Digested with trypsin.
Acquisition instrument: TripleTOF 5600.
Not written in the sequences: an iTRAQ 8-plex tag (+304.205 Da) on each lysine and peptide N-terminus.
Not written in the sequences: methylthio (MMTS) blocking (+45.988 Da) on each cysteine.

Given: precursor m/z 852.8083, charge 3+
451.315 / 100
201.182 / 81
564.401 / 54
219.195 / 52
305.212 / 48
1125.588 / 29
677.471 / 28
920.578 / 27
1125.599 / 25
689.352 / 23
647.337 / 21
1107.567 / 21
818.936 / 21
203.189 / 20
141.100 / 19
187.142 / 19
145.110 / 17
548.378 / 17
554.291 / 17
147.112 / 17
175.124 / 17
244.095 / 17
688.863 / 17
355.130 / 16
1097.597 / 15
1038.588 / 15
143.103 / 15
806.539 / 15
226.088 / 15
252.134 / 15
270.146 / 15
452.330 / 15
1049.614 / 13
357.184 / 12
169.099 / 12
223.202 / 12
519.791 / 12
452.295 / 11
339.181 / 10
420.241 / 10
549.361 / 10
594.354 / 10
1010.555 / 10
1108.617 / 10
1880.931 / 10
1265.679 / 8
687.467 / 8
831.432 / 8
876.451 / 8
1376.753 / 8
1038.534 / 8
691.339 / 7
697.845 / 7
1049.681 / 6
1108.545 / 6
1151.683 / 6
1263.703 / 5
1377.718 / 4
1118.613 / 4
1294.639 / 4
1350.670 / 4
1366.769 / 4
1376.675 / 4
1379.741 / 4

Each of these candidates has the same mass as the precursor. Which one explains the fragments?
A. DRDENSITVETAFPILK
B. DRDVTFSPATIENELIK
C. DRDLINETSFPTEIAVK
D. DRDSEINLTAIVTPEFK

B, peptide DRDVTFSPATIENELIK. Match counts for b and y ions: 3 for A, 10 for B, 2 for C and 2 for D.

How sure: 99%
Annotated peaks:
451.315 y(1) +K
564.401 y(2) +I
806.539 y(4) +EL
920.578 y(5) +N
1049.614 y(6) +E
420.241 b(1) +D
1038.534 b(6)
1125.588 b(7) +S
647.337 b(9)++ +PA
818.936 b(12)++ +TIE
1107.567 b(7)-H2O
1108.545 b(7)-NH3
554.291 b(7)-H2O++
1377.718 b(10)-NH3
688.863 b(10)-H2O++
689.352 b(10)-NH3++
1010.555 a(6)
1097.597 a(7)
252.134 int(PAT-H2O)
270.146 int(PAT)
305.212 tag ion